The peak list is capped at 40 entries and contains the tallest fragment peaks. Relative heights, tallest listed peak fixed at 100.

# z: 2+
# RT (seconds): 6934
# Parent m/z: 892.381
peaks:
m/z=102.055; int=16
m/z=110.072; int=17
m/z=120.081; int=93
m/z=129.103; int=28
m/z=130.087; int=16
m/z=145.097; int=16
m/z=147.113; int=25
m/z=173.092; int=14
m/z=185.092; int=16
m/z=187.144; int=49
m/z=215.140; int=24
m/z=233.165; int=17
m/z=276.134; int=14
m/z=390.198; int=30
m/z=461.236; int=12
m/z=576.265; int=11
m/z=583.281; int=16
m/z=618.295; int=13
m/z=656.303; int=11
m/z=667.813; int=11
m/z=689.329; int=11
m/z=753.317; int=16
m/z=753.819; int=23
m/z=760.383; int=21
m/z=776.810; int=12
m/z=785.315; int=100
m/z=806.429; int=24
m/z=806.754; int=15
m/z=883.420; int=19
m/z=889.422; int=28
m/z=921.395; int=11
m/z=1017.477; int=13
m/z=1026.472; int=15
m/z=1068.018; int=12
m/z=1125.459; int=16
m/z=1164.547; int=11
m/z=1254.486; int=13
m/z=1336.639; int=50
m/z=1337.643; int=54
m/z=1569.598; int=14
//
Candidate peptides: {"TLPSMEDM[Oxidation]MNDINEK": "weak", "TLPSMEDMM[Oxidation]NDINEK": "weak"}
Localization is not certain.
From protein: Flavin-containing monooxygenase 3 (FMO3, P31513)
Residues: 398-412
Neutral mass: 1782.747 Da
Peak identities for the leading candidate: imm(E) at 102.06, y1-H2O at 129.10, y1-NH3 at 130.09, y1 at 147.11, a2 at 187.14, b2 at 215.14, y3 at 390.20, y13-CH4SO++ at 753.32, y13-CH4SO++ 13C at 753.82, y13-NH3++ at 776.81, y13++ at 785.32, y9 at 1125.46, y10 at 1254.49, y13 at 1569.60

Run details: Derived from Homo sapiens. The sample: method: Q Exactive, LC-MS/MS. Fragment ions were generated by HCD.